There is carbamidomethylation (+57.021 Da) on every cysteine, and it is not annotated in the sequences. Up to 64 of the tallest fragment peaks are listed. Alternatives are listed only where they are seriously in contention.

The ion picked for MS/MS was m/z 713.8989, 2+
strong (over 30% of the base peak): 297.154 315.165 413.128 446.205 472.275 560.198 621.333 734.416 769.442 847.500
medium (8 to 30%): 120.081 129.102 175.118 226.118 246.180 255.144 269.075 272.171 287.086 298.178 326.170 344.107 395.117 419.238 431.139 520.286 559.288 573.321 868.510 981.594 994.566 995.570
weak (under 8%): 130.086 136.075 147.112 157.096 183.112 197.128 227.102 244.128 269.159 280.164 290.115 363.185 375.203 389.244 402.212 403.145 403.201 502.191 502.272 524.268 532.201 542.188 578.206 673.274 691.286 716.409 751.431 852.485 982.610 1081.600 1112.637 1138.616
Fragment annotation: 147.112 -> y1 +K | 246.180 -> y2 +V | 472.275 -> y4 +PE | 573.321 -> y5 +T | 769.442 -> y7 +PV | 868.510 -> y8 +V | 981.594 -> y9 +L | 1112.637 -> y10 +M | 157.096 -> b1 +(carb)-L | 244.128 -> b2 +S | 315.165 -> b3 +A | 446.205 -> b4 +M | 559.288 -> b5 +L | 130.086 -> y1-NH3 | 751.431 -> y7-H2O | 226.118 -> b2-H2O | 297.154 -> b3-H2O | 129.102 -> a1 | 197.128 -> internal VP | 227.102 -> internal PE | 290.115 -> internal SAM | 326.170 -> internal PEV | 403.201 -> internal SAML | 524.268 -> internal PVTPE
Candidates, best first:
1. (carb)-LSAMLVPVTPEVK [0.99]
Monoisotopic mass: 1425.7901 Da | Precursor error: -4.8 ppm | Protein match: High mobility group nucleosome-binding domain-containing protein 5 (HMGN5, P82970) | Position in protein: 23-35 | Neutral mass: 1425.783 Da

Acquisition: The sample analysed here came from Homo sapiens. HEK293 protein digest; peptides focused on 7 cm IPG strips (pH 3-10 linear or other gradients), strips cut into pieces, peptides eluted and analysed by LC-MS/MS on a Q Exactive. Sample details: run type: fraction series; strain: HEK293; material: cells; dose: 1 mg peptide; fraction: 01. Proteolysis was carried out with trypsin. Peptide fragmentation: HCD.